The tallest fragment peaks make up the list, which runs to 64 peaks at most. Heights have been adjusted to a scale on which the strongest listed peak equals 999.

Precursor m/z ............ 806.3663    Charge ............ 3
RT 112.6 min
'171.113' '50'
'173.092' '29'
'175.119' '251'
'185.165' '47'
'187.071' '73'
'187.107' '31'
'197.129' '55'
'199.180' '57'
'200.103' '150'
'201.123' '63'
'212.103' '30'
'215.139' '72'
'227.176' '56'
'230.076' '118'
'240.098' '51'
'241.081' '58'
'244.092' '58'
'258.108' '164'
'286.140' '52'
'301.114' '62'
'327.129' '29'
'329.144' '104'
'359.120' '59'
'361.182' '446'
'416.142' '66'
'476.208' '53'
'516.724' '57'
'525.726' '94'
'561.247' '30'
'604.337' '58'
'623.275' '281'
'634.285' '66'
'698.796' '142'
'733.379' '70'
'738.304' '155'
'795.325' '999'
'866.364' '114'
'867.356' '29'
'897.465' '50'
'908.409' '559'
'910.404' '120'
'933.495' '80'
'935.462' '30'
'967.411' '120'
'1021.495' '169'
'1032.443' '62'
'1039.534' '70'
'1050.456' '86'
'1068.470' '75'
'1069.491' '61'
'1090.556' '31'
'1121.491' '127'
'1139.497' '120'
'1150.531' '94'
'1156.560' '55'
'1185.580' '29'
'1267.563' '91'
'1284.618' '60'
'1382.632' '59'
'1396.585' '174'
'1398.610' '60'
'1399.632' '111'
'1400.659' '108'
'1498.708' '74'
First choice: DNADIHEATTAQEILGDFDGER (prob. 99%)
Modifications: none
Calculated monoisotopic mass: 2416.0779 Da
Precursor error: -0.3 ppm
Measured neutral mass: 2416.077 Da
Stretches of unproven order: D1-N2, I5-E7, L15-G16, G20-E21
Ion assignments:
171.113,int(LG)
173.092,int(AT)
175.119,y1
187.071,int(AD)
199.180,int(IL-CO)
200.103,int(AQ)
227.176,int(IL)
230.076,b2
240.098,int(QE-H2O)
258.108,int(QE)
286.140,int(LGD)
301.114,b3
329.144,int(AQE)
361.182,y3
416.142,b4
476.208,y4
525.726,b10-H2O^2
561.247,b11-H2O^2
623.275,y5
634.285,b12^2
698.796,b13^2
738.304,y6
795.325,b7
866.364,b8
908.409,y8
967.411,b9
1021.495,y9
1050.456,b10-H2O
1068.470,b10
1121.491,b11-H2O
1139.497,b11
1150.531,y10
1267.563,b12
1396.585,b13

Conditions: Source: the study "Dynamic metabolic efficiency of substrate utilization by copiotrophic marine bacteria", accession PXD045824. The study's record names Alteromonas macleodii and Ruegeria pomeroyi DSS-3. Recorded for this sample: strain: DSS-3; material: cells; medium: acetate. Peptides were produced with trypsin as the protease. Recorded on Orbitrap Fusion.